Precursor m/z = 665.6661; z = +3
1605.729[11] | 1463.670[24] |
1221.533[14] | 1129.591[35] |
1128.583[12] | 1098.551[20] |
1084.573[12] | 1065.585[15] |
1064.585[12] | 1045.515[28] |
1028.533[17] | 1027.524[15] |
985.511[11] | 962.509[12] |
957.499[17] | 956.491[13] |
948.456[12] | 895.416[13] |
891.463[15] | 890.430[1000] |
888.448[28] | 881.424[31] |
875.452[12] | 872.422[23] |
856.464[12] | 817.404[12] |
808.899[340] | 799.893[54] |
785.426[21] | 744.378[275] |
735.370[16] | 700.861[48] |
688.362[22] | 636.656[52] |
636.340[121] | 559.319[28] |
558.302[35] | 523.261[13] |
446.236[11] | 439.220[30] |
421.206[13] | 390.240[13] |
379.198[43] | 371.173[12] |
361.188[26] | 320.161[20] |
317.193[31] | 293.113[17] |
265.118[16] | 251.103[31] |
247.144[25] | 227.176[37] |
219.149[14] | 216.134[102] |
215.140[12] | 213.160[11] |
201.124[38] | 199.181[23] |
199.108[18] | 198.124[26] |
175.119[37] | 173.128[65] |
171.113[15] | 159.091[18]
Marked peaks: 175.12 is y1, 317.19 is y3, 446.24 is y4, 559.32 is y5, 688.36 is y6, 817.40 is y7, 888.45 is y8, 636.34 is y12(2+), 700.86 is y13(2+), 744.38 is y14(2+), 808.90 is y15(2+), 890.43 is y16(2+), 636.66 is y17(3+), 216.13 is b2, 379.20 is b3, 1027.52 is y9-17, 1098.55 is y10-17, 735.37 is y14-18(2+), 799.89 is y15-18(2+), 881.42 is y16-18(2+), 198.12 is b2-18, 199.11 is b2-17, 361.19 is b3-18, 171.11 is int(VA), 265.12 is int(YE-28), 293.11 is int(YE), 421.21 is int(KYE), 1028.53 is y9-17 iso1
Suggested sequence: SKYESEGVARAEELEAAR
Probability: 50%
Not ruled out: SKYESEGVARAEEIEAAR (confidence 50%)
The I/L forms fit the peaks equally well.
Precursor neutral mass: 1993.976 Da

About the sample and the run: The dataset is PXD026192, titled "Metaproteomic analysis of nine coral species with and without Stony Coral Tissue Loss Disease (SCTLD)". Recorded for this sample: organism: Pseudodiploria strigosa; material: coral nubbin (tissue with skeleton). Proteolysis: trypsin. What were the spectra measured on? Orbitrap Fusion Lumos.